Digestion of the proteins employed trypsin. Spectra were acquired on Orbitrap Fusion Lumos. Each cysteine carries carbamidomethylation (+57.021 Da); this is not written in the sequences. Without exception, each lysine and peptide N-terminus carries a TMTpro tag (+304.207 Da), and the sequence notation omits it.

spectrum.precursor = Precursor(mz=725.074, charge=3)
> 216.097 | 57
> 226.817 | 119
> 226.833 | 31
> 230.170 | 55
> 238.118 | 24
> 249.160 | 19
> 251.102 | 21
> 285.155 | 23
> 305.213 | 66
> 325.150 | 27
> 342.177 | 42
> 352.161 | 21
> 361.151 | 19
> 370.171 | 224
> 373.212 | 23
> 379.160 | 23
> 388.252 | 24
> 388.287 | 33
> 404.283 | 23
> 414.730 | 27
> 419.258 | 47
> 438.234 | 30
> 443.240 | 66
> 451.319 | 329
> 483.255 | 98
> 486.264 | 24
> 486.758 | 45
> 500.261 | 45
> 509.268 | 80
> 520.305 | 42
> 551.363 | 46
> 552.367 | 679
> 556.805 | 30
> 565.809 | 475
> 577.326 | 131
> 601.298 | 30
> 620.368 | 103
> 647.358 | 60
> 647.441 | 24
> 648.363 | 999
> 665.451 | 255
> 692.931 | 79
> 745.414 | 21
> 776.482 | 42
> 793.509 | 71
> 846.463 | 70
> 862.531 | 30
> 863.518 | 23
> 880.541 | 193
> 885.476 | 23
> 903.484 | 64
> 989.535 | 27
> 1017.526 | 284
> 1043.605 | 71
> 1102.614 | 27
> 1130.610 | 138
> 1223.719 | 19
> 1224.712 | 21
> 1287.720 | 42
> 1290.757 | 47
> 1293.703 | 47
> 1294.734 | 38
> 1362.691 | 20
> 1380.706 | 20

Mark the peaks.
451.319 y1 +K | 552.367 y2 +T | 665.451 y3 +L | 793.509 y4 +Q | 880.541 y5 +S | 1043.605 y6 +Y | 419.258 b1 +N | 520.305 b2 +T | 577.326 b3 +G | 648.363 b4 +A | 745.414 b5 +P | 846.463 b6 +T | 903.484 b7 +G | 1017.526 b8 +N | 1130.610 b9 +L | 1380.706 b11 +YS | 647.441 y3-H2O | 776.482 y4-NH3 | 388.252 y4-H2O 2+ | 862.531 y5-H2O | 863.518 y5-NH3 | 885.476 b7-H2O | 1362.691 b11-H2O | 620.368 a4 | 989.535 a8 | 1102.614 a9 | 216.097 internal-SQ | 251.102 internal-YS | 285.155 internal-GNL | 361.151 internal-YSQ-H2O | 370.171 internal-PTGN | 379.160 internal-YSQ | 483.255 internal-PTGNL | 305.213 intact tag

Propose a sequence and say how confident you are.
{"NTGAPTGNLYSQLTK": 0.99}

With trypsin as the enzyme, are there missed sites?
The peptide contains none.

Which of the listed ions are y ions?
y1, y2, y3, y4, y5 and y6.

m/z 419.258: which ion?
The ion at m/z 419.258 is b1, corresponding to the first residue (N), charge 1+.

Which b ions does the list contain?
b1, b2, b3, b4, b5, b6, b7, b8, b9 and b11.